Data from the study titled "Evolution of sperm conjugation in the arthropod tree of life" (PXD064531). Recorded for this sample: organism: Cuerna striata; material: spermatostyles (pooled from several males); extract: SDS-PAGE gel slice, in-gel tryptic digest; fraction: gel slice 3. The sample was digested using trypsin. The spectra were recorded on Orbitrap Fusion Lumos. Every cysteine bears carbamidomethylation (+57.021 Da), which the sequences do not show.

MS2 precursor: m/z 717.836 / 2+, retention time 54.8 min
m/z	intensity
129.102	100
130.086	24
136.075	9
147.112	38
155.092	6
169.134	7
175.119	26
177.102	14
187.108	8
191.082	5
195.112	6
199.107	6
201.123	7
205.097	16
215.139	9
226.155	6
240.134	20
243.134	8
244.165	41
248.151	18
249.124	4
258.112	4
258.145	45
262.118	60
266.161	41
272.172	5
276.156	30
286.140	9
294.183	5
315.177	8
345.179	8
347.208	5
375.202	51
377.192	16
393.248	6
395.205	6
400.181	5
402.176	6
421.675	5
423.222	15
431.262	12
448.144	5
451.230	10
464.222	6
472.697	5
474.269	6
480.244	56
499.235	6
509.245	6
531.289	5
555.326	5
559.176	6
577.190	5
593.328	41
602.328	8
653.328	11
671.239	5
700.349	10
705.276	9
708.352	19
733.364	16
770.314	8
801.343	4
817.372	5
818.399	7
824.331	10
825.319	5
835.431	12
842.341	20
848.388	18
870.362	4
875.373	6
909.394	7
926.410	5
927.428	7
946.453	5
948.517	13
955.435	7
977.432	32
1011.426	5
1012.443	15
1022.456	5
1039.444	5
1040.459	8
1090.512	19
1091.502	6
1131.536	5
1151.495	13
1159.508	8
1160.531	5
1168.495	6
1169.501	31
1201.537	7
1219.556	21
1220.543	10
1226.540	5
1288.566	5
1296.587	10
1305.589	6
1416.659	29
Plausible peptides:
  HKENW[Dioxidation]DIGFEK, probability 0.90
Modifications: dioxidation on W5 | Bond coverage: 9 of 10 | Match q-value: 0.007 | Protein: Cytosol aminopeptidase domain-containing protein (g.27273, A0A1B6GLC1) | Position in protein: 99-109 | Precursor neutral mass: 1433.657 Da | Residues whose order the peaks leave open: H1-K2
Peak labels:
  129.102 y1-H2O
  130.086 y1-NH3
  147.112 y1
  248.151 b2-H2O
  258.145 y2-H2O
  266.161 b2
  276.156 y2
  286.140 int. DIG
  377.192 b3-H2O
  395.205 b3
  421.675 b6++
  423.222 y3
  448.144 int. NW[Dioxidation]D
  480.244 y4
  509.245 b4
  577.190 int. ENW[Dioxidation]D
  593.328 y5
  708.352 y6
  824.331 b6-H2O
  825.319 b6-NH3
  842.341 b6
  909.394 y7-NH3
  926.410 y7
  927.428 a7
  955.435 b7
  1012.443 b8
  1022.456 y8-H2O
  1040.459 y8
  1151.495 y9-H2O
  1159.508 b9
  1169.501 y9
  1288.566 b10